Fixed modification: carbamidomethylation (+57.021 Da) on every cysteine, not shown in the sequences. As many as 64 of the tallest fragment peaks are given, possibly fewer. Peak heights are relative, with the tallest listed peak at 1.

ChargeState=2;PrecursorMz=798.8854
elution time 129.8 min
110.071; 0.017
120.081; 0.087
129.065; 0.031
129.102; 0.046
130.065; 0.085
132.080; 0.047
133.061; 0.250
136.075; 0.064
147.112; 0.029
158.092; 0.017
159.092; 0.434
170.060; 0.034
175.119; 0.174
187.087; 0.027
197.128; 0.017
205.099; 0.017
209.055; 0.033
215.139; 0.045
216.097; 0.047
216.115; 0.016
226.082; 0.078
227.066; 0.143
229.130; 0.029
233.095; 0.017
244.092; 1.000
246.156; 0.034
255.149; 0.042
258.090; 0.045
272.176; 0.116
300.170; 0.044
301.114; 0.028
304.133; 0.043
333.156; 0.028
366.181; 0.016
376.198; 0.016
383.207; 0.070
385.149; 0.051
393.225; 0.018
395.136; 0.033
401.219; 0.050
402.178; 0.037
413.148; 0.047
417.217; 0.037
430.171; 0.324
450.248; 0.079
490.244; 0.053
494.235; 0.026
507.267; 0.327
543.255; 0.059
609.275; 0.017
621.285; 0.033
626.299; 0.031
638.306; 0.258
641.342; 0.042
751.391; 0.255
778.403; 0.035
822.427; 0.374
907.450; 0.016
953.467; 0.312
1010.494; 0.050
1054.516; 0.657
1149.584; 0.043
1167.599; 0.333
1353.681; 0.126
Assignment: DQWLTMALMGGFAR [99%]
Modified residues: none; Molecular formula: C71H109N19O19S2; Monoisotopic mass: 1595.7589 Da; Mass error: -1.6 ppm; Bonds covered: 12 of 13; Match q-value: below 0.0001
Ions assigned:
y1 175.119
y2 246.156
y3 393.225
y4 450.248
y5 507.267
y6 638.306
y7 751.391
y7 2+ 376.198
y8 822.427
y9 953.467
y10 1054.516
y11 1167.599
y12 1353.681
b2 244.092
b3 430.171
b4 543.255
y1-NH3 158.092
y2-NH3 229.130
y5-NH3 490.244
y6-NH3 621.285
y11-H2O 1149.584
b2-H2O 226.082
b2-NH3 227.066
b3-NH3 413.148
a2 216.097
a3 402.178
int LT-H2O 197.128
int GF 205.099
int LT 215.139
int TM 233.095
int WL-CO 272.176
int WL 300.170
int TMA 304.133
int GGFA 333.156
int WLT-H2O 383.207
int WLT 401.219
int LTMA 417.217
F immonium 120.081
W immonium 159.092

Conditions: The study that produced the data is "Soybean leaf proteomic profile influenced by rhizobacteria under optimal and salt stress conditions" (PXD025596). The sample was prepared from Glycine max. Conditions of this sample: material: leaf; setting: growth chamber, vermiculite; time: 28 days after planting. Peptides were generated by digestion with trypsin. Tandem mass spectra were obtained on Q Exactive HF.